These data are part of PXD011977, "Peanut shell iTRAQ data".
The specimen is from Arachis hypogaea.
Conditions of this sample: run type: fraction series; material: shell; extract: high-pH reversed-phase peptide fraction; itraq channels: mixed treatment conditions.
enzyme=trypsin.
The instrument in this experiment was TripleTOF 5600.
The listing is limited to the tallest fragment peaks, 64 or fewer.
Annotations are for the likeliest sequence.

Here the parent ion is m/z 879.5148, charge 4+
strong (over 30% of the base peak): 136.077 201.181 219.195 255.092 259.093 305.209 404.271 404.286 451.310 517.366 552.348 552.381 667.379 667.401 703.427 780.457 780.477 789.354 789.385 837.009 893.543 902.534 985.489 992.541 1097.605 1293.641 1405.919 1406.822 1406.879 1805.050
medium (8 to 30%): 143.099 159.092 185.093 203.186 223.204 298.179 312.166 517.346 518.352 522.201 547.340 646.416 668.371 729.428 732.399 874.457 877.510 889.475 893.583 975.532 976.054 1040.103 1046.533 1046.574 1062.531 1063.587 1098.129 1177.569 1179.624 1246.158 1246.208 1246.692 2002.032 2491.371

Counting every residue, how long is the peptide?
Number of residues: 23.

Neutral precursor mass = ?
Computed: 3514.030 Da. Method: (m/z − 1.00728) × 4.

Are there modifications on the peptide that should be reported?
Yes, an iTRAQ 8-plex tag on the N-terminus, an iTRAQ 8-plex tag on K7 and an iTRAQ 8-plex tag on K23.

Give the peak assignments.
{"451.310": "y1 +K[+304.2054]", "667.401": "y3 +DT", "780.477": "y4 +L", "893.543": "y5 +L", "404.286": "b1 +[+304.2054]-V", "517.366": "b2 +I", "729.428": "b4 +PD", "703.427": "b7 2+ +FPK[+304.2054]", "837.009": "b10 2+ +PGI", "902.534": "b11 2+ +M", "976.054": "b12 2+ +F", "1040.103": "b13 2+ +Q", "1097.605": "b14 2+ +D", "1046.574": "y16-H2O 2+", "2491.371": "b17-H2O", "1246.208": "b17-H2O 2+", "1246.692": "b17-NH3 2+", "522.201": "internal MFQD", "305.209": "whole tag"}

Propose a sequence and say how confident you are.
[+304.2054]-VIPDFPK[+304.2054]PGIMFQDITTLLLDTK[+304.2054], probability 0.99

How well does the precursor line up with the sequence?
The theoretical m/z is 879.5145, which gives an error of +0.3 ppm.

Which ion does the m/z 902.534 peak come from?
The peak at m/z 902.534 belongs to b11 2+, i.e. the first 11 residues (VIPDFPKPGIM), charge 2+.

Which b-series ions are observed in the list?
b1, b2, b4, b7, b10, b11, b12, b13 and b14.